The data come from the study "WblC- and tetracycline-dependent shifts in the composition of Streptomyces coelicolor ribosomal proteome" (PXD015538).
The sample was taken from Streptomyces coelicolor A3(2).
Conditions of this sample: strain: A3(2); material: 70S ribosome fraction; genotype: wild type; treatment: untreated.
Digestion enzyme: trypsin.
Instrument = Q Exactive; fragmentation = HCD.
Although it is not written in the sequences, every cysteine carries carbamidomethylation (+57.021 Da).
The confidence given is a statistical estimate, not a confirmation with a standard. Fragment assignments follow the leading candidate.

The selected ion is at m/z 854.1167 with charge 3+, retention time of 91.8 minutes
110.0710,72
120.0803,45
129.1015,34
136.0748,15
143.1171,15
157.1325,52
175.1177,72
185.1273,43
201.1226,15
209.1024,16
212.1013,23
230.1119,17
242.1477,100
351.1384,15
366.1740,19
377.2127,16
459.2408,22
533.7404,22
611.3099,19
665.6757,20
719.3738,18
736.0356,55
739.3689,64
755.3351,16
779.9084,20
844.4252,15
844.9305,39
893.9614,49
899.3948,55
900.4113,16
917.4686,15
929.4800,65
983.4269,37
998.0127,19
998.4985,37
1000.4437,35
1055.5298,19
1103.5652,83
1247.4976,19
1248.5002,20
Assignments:
m/z 175.1177: y1
m/z 917.4686: y8
m/z 459.2408: y8^2
m/z 779.9084: y15^2
m/z 844.4252: y16^2
m/z 893.9614: y17^2
m/z 929.4800: y18^2
m/z 998.0127: y19^2
m/z 1103.5652: y21^2
m/z 185.1273: b2
m/z 242.1477: b3
m/z 157.1325: a2
m/z 209.1024: internal-HA
m/z 212.1013: internal-PN
m/z 230.1119: internal-ATG
m/z 110.0710: H immonium
Sequences that fit:
  ALGLPNHAVEATGALLDALREGSER [good, 90%]
Mods: none | Chemical formula: C109H182N34O37 | Theoretical neutral mass: 2559.3405 Da | Error: -4.8 ppm | Share of listed intensity explained: 51% | Bond coverage: 10 of 24
Likely interfering peptide: DIHPEYVETQVSCTCGASFTTR, charge 3, m/z 853.38; its peaks: b3 366.1740, y3 377.2127, y5 611.3099, y7 739.3689, b6 755.3351, y8 899.3948, y9 1000.4437, y11 1247.4976